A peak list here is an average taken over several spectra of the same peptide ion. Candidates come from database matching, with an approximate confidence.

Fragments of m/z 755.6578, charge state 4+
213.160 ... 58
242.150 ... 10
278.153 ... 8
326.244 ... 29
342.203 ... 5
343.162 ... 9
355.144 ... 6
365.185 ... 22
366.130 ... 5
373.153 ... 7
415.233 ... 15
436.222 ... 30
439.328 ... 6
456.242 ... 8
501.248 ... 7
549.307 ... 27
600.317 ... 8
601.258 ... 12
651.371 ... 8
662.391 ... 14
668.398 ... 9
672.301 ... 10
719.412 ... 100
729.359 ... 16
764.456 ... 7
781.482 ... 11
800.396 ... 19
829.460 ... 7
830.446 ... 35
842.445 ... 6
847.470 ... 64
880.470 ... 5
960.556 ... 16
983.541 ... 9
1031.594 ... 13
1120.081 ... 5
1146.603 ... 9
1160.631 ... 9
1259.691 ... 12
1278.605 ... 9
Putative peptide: VLLLDN[+0.9840]LSDYIKPGMSVEAIQGIIASMK 99%
PTMs: deamidation on N6 | Calculated mass: 3018.6021 Da | Organism: Escherichia coli | Residues the ladder does not order: V1-L2, D5-I11, K12-S16, M27-K28
Ion assignments: b2 (213.160) | internal IQ (242.150) | y2 (278.153) | b3 (326.244) | internal LLD (342.203) | y3 (365.185) | internal SDY (366.130) | internal PGMS (373.153) | y8-H2O++ (415.233) | y4 (436.222) | b4 (439.328) | y5 (549.307) | internal PGMSVE (601.258) | b6-H2O (651.371) | y6 (662.391) | y7 (719.412) | b7-H2O (764.456) | y8-H2O (829.460) | y8-NH3 (830.446) | y8 (847.470) | y17++ (880.470) | y9 (960.556) | y10 (1031.594) | y11 (1160.631) | y12 (1259.691)

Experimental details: Sample: Escherichia coli. These are HCD spectra.